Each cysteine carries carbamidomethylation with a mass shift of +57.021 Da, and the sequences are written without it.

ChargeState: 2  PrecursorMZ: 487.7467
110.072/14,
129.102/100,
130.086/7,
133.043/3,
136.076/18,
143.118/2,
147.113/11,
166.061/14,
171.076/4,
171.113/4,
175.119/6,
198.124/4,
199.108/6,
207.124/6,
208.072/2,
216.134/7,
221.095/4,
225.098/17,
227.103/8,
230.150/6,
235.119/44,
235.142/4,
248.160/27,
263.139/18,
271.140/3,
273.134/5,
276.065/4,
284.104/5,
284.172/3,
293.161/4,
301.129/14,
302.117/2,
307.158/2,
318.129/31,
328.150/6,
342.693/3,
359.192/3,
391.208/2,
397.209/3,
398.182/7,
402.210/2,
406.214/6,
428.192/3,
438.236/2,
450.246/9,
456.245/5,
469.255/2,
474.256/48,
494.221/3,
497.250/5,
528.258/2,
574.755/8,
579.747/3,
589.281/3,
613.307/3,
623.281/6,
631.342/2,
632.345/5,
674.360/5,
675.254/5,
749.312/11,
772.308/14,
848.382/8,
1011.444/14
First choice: YHNYLHK - 0.90
Molecular formula: C46H63N13O11; Calculated mass: 973.4770 Da; Precursor mass error: +1.9 ppm; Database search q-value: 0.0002; Source protein: Ribosomal protein L13A (rpL13A, Q9C1U7); Location: 56-62; Organism: Phaffia rhodozyma; Stretches of unproven order: N3-L5
Peak labels: 147.113 y1 | 284.172 y2 | 674.360 y5 | 406.214 y6(2+) | 301.129 b2 | 129.102 y1-H2O | 130.086 y1-NH3 | 273.134 a2 | 110.072 imm(H) | 136.076 imm(Y)
Further peaks fit a co-eluting peptide: SKPHYVCDPETK [z=3] - 216.134 b2 | 248.160 y2 | 450.246 b4 | 474.256 y4 | 589.281 y5 | 613.307 b5 | 749.312 y6 | 848.382 y7 | 1011.444 y8

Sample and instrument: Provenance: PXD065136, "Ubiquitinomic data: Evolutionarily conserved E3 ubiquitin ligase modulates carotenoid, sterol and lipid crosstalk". The sample was prepared from Phaffia rhodozyma. Experimental condition: strain: CBS 6938; material: cells; time: 12 h culture; extract: K-ε-GG ubiquitin remnant peptide enrichment. The digesting enzyme was trypsin. Peptides were fragmented with HCD and the spectra were recorded on Q Exactive HF-X.